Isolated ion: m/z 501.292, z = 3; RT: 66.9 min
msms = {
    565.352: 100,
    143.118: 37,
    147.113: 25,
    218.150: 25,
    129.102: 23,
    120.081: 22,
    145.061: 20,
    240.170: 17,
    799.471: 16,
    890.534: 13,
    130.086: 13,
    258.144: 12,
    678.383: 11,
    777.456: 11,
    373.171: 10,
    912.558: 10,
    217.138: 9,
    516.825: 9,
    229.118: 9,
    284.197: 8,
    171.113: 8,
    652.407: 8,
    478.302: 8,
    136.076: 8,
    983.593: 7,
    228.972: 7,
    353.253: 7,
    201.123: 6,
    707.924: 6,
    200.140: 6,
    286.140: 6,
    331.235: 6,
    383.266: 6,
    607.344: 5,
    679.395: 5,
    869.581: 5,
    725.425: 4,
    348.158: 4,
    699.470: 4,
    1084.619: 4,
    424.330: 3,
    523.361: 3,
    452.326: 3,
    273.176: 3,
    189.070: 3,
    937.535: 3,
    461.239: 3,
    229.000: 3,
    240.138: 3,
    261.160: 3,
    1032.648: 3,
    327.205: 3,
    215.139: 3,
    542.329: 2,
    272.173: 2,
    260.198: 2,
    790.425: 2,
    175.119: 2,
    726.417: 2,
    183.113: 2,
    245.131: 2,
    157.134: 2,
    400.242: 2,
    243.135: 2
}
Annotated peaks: [(120.081, "imm F"), (129.102, "y1-H2O"), (130.086, "y1-NH3"), (143.118, "internal GL-CO"), (145.061, "b2"), (147.113, "y1"), (171.113, "internal GL"), (200.140, "y2-H2O"), (201.123, "y2-NH3"), (218.150, "y2"), (229.118, "internal LD"), (240.138, "b3-H2O"), (240.170, "internal PK[+14.0157]"), (258.144, "b3"), (261.160, "internal FL"), (284.197, "internal LVA"), (286.140, "internal GLD"), (331.235, "y3"), (348.158, "internal AEF"), (353.253, "internal PK[+14.0157]L"), (373.171, "b4"), (452.326, "internal PK[+14.0157]LV"), (461.239, "internal AEFL"), (478.302, "y4"), (516.825, "y9^2"), (523.361, "internal PK[+14.0157]LVA"), (565.352, "y10^2"), (607.344, "y5"), (652.407, "internal PK[+14.0157]LVAE"), (678.383, "y6"), (707.924, "y13^2"), (725.425, "b7"), (777.456, "y7"), (890.534, "y8"), (1032.648, "y9")]
Best match: SGLDPK[+14.0157]LVAEFLAK, fairly confident
Mods: methylation on K6 | Explained intensity: 78% | Bond coverage: 13 of 13 | Order not shown by the fragments: none

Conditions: Recorded for this sample: organism: Metallosphaera javensis and Candidatus Micrarchaeota ARM-1; material: whole cells; treatment: co-culture with symbiont ARM-1. The digestion used trypsin. The spectra come from Orbitrap Exploris 480, and fragmentation was by HCD.